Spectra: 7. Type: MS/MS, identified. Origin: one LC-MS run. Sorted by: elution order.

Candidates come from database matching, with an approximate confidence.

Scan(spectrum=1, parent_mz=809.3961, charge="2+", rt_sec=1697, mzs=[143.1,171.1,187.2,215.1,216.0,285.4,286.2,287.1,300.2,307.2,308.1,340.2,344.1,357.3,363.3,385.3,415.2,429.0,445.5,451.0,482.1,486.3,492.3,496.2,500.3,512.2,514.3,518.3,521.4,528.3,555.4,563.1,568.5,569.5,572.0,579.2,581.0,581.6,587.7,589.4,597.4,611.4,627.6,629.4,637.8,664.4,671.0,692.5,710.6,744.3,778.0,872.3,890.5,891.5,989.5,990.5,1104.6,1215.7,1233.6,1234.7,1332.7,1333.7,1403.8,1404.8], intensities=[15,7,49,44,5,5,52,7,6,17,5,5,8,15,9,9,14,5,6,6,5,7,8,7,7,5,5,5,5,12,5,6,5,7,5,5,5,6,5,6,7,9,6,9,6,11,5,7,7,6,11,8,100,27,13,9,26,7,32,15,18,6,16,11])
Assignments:
y3 +SEK 363.3
y4 +E 492.3
y6 +TA 664.4
y8 +PE 890.5
y9 +V 989.5
y10 +N(+0.98) 1104.6
y11 +E 1233.6
y12 +V 1332.7
y13 +A 1403.8
b2 +TL 215.1
b3 +A 286.2
b4 +V 385.3
b5 +E 514.3
b6 +N(+0.98) 629.4
y11-18 1215.7
b5-18 496.2
b6-18 611.4
b7-18 710.6
a2 187.2
a4 357.3
y8 iso1 891.5
y9 iso1 990.5
y11 iso1 1234.7
y12 iso1 1333.7
y13 iso1 1404.8
Call: TLAVEN(+0.98)VPETAESEK, near certain
Residues whose order the peaks leave open: T1-L2, P8-E9, T10-A11, S13-K15

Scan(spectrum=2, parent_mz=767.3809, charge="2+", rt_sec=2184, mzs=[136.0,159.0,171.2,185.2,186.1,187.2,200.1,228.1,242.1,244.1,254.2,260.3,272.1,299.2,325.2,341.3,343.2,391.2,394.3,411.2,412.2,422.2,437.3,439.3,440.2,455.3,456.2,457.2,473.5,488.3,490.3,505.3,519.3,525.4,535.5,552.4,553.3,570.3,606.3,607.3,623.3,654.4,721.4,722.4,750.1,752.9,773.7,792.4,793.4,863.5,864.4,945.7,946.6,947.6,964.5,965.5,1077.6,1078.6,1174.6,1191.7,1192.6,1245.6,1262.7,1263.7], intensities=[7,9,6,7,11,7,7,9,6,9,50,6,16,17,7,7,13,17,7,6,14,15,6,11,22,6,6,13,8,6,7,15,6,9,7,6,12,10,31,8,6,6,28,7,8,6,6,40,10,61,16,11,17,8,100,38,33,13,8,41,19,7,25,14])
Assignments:
y3 +FD(-18.01)K 391.2
y4 +N 505.3
y5 +T 606.3
y6 +D 721.4
y7 +A 792.4
y8 +A 863.5
y9 +T 964.5
y10 +L 1077.6
y11 +N 1191.7
y12 +A 1262.7
b2 +GT 159.0
b3 +I 272.1
b4 +A 343.2
b5 +N 457.2
b6 +L 570.3
y4-17 488.3
y11-17 1174.6
y12-17 1245.6
b3-18 254.2
b4-18 325.2
b5-18 439.3
b5-17 440.2
b6-18 552.4
b6-17 553.3
b7-17 654.4
y2 or a3 244.1
y5 iso1 607.3
y6 iso1 722.4
y7 iso1 793.4
y8 iso1 864.4
y9 iso1 965.5
y10 iso1 1078.6
y11 iso1 1192.6
y12 iso1 1263.7
Call: GTIANLTAADTNFD(-18.01)K, very likely
Residues whose order the peaks leave open: G1-T2, F13-K15

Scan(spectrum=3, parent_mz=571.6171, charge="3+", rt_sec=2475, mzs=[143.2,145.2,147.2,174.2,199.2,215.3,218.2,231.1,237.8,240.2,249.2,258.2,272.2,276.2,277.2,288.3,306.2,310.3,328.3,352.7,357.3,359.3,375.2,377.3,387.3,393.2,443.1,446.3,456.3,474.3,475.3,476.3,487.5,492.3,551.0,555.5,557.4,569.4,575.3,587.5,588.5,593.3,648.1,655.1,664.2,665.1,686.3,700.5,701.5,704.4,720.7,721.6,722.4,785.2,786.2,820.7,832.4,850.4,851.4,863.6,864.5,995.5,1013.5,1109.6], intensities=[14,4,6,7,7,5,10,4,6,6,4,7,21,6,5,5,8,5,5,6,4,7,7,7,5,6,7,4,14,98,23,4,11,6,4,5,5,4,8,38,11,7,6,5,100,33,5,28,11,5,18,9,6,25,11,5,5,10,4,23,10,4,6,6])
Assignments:
y1 +K 147.2
y2 +E 276.2
y3 +T 377.3
y4 +P 474.3
y5 +I 587.5
y6 +L 700.5
y7 +Y 863.6
b2 +SW(+31.99) 306.2
b3 +S 393.2
b4 +V 492.3
b5 +T 593.3
b7 +EQ 850.4
b8 +Y 1013.5
y2-18 258.2
y3-18 359.3
y4-18 456.3
y5-18 569.4
y8-18^2 487.5
b3-18 375.2
b5-18 575.3
b7-18 832.4
b8-18 995.5
y4 iso1 475.3
y5 iso1 588.5
y6 iso1 701.5
b7 iso1 851.4
y7 iso1 864.5
Call: SW(+31.99)SVTEQYLIPTEK, very likely
Residues whose order the peaks leave open: S1-W2, E6-Q7

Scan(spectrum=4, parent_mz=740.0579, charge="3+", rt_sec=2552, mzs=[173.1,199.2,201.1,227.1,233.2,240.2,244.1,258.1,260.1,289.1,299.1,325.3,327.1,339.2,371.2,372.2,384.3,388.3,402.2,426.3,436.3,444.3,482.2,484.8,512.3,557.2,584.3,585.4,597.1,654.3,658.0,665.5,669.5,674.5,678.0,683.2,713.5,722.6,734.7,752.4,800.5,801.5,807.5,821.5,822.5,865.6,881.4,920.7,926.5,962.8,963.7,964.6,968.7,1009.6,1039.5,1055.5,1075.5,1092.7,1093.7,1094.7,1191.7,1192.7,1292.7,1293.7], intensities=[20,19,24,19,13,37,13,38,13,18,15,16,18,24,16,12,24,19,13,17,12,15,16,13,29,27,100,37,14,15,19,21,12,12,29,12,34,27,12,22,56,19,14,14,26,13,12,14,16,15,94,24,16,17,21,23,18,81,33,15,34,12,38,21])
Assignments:
y2 +LK 260.1
y3 +Q 388.3
y5 +PV 584.3
y6 +E 713.5
y7 +S 800.5
y8 +Y 963.7
y9 +E 1092.7
y10 +V 1191.7
y11 +T 1292.7
b3 +GVT 258.1
b5 +VS 444.3
b10 926.5
y9-17 1075.5
b3-18 240.2
b4-18 339.2
b5-18 426.3
b11-18 1009.6
y5 iso1 585.4
y7 iso1 801.5
y8 iso1 964.6
y9 iso1 1093.7
y10 iso1 1192.7
y11 iso1 1293.7
Call: GVTVSGPNTLTVEYSEPVQLK, near certain
Residues whose order the peaks leave open: G1-T3, V4-S5, G6-L10, P17-V18, L20-K21

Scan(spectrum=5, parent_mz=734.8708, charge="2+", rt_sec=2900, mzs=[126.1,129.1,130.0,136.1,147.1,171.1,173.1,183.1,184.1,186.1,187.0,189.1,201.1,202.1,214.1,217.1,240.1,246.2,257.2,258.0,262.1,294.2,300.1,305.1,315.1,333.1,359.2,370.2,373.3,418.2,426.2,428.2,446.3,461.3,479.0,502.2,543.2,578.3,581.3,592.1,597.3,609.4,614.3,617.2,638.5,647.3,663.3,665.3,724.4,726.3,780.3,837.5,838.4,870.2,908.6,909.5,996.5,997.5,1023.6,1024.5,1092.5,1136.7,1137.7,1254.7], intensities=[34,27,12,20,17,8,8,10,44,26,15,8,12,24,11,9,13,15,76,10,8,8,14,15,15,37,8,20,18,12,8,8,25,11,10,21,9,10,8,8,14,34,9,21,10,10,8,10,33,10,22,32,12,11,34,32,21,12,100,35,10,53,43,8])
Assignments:
y1 +K 147.1
y2 +V 246.2
y3 +L 359.2
y5 +YS 609.4
y6 +D 724.4
y7 +L 837.5
y8 +A 908.6
y9 +D 1023.6
y10 +I 1136.7
b3 +GSG 202.1
b4 +M 333.1
y1-18 129.1
b3-18 184.1
b4-18 315.1
b5-18 428.2
b6-18 543.2
b7-18 614.3
b11-18 1092.5
a4 305.1
a5 418.2
y4 or b5 446.3
immonium Y 136.1
y7 iso1 838.4
y9 iso1 1024.5
y10 iso1 1137.7
Call: GSGMIDALDYSLVK, near certain
Residues whose order the peaks leave open: G1-G3, Y10-S11

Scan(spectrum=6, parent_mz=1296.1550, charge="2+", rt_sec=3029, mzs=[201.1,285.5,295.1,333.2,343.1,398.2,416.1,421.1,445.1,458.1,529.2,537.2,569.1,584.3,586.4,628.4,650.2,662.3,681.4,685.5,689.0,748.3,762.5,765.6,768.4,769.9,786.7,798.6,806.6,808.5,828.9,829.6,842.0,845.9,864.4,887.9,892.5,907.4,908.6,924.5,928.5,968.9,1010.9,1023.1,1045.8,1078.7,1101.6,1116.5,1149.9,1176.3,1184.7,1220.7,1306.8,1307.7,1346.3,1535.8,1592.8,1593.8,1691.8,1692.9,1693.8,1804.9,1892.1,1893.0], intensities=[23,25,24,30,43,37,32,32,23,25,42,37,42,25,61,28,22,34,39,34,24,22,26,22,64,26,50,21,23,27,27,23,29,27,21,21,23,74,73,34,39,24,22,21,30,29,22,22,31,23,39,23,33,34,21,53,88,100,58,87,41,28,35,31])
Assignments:
y3 +ADK 333.2
y5 +GF 537.2
y6 +L 650.2
y8 +EQ 907.4
y13 1306.8
y16 +GGD 1535.8
y17 +G 1592.8
y18 +V 1691.8
y19 +I 1804.9
y20 +S 1892.1
b5 458.1
b7 +GA 586.4
b9 +LS 786.7
y24-18^2 1101.6
b8-18 681.4
y16^2 or b9-18 768.4
y13 iso1 1307.7
y17 iso1 1593.8
y20 iso1 1893.0
Call: AVAESGALSIVGGGDSAAAVEQLGFADK isolated at M+1, very likely
Residues whose order the peaks leave open: A1-S5, G6-A7, G13-D15, S16-V20, E21-Q22, G24-F25, A26-K28

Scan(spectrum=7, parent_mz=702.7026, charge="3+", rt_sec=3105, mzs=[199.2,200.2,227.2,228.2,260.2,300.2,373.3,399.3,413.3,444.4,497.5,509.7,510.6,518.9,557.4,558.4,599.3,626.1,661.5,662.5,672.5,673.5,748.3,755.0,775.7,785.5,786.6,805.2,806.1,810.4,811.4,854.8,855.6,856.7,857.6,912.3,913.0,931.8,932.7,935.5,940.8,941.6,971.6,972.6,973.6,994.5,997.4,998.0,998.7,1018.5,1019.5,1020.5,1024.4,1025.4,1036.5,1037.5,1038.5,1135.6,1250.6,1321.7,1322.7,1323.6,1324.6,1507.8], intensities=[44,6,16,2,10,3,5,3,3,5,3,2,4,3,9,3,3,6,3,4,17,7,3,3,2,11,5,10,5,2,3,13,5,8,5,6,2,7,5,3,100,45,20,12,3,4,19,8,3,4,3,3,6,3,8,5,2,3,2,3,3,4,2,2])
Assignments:
y2 +LK 260.2
y3 +I 373.3
y4 +A 444.4
y5 +L 557.4
y6 +D 672.5
y7 +I 785.5
y8 +A 856.7
y9 +D 971.6
y15^2 805.2
y16^2 +V 854.8
y18^2 +GD 940.8
y19^2 +L 997.4
b2 +LL 227.2
b4 +GD 399.3
b9 935.5
b10 +T 1036.5
b10^2 518.9
b11 +V 1135.6
b12 +D 1250.6
b13 +A 1321.7
b13^2 661.5
b10-18 1018.5
b10-18^2 509.7
a2 199.2
y5 iso1 558.4
y6 iso1 673.5
y7 iso1 786.6
y8 iso1 857.6
y9 iso1 972.6
b10-18 iso1 1019.5
b10 iso1 1037.5
Call: LLGDVNGDETVDAIDLAILK with a sodium ion in place of a proton (+21.982 Da) (unlocalised), very likely

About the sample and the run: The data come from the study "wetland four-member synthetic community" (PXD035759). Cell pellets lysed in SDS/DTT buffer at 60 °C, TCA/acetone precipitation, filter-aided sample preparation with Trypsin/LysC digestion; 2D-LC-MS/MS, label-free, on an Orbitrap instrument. Sample details: organism: Ruminiclostridium cellulolyticum + Desulfovibrio vulgaris + Methanospirillum hungatei + Methanosaeta concilii; strain: H10 + Hildenborough + JF-1 + GP6; material: cells (quad-culture cell pellet); medium: modified VM medium with 10 g/L cellulose. The sample was digested using trypsin. Instrument: LTQ Orbitrap Elite; fragmentation: HCD. Fragments were measured at unit resolution, so match them within 0.5 m/z.